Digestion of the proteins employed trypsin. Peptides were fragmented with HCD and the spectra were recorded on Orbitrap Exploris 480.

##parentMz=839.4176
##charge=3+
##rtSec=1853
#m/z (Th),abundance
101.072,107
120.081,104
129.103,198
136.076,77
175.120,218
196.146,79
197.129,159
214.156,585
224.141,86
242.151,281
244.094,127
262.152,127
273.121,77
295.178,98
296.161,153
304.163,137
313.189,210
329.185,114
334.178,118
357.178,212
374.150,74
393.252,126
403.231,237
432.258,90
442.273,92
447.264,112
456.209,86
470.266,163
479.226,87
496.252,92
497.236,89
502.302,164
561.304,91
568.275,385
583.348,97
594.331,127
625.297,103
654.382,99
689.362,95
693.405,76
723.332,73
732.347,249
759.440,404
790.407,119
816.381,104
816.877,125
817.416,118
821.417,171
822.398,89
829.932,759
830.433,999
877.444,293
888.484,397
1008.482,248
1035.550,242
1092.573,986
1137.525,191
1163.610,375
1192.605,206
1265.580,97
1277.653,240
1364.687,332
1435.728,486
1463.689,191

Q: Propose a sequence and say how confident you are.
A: AGDLILAVDGQPTQEMSTQEAVSR
Est. probability: 99%
Next best: none found

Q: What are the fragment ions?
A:
| m/z | ion |
|---|---|
| 101.072 | a_2 |
| 175.120 | y_1 |
| 244.094 | b_3 |
| 262.152 | y_2 |
| 329.185 | a_4 |
| 357.178 | b_4 |
| 432.258 | y_4 |
| 456.209 | int. PTQE |
| 470.266 | b_5 |
| 561.304 | y_5 |
| 583.348 | b_6 |
| 654.382 | b_7 |
| 689.362 | y_6 |
| 732.347 | y_13 2+ |
| 790.407 | y_7 |
| 816.381 | y_15-NH3 2+ |
| 816.877 | y_15-NH3 2+ iso1 |
| 877.444 | y_8 |
| 1008.482 | y_9 |
| 1035.550 | b_11-H2O |
| 1137.525 | y_10 |
| 1265.580 | y_11 |
| 1463.689 | y_13 |
Likely also present: QIASNAGFEGSIVVER, charge 2, m/z 838.94; its peaks: b_2 242.151, y_2 304.163, b_3 313.189, y_3 403.231, y_4 502.302, y_7 759.440, y_8 888.484, y_10 1092.573, y_11 1163.610, y_12 1277.653, y_13 1364.687, y_14 1435.728